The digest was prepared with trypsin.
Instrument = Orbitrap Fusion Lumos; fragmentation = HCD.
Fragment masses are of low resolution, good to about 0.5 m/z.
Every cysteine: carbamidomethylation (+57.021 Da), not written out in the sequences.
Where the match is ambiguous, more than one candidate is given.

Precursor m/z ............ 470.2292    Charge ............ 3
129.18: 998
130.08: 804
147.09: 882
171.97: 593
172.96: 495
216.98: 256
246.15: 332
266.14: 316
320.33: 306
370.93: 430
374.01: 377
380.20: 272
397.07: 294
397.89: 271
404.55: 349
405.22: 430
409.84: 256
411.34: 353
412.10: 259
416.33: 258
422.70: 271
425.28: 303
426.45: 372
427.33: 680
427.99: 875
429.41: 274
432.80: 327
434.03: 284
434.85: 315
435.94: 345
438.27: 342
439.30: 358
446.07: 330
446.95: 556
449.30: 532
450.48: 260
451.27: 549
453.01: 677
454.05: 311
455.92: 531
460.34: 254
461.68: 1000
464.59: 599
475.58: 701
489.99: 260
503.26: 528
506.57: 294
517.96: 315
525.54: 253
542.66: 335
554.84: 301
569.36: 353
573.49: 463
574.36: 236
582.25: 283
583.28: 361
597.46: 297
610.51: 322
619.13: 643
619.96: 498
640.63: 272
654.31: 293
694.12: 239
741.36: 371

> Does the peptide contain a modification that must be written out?
No, none.

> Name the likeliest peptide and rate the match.
AGHNQCSGHLTVK, near certain

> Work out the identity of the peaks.
129.18 b2 or y1-H2O
147.09 y1
246.15 y2
266.14 b3
380.20 b4
451.27 y8^2+
460.34 y4
582.25 b11^2+
597.46 y5
640.63 y11^2+
654.31 y6
741.36 y7

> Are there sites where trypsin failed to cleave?
There are none.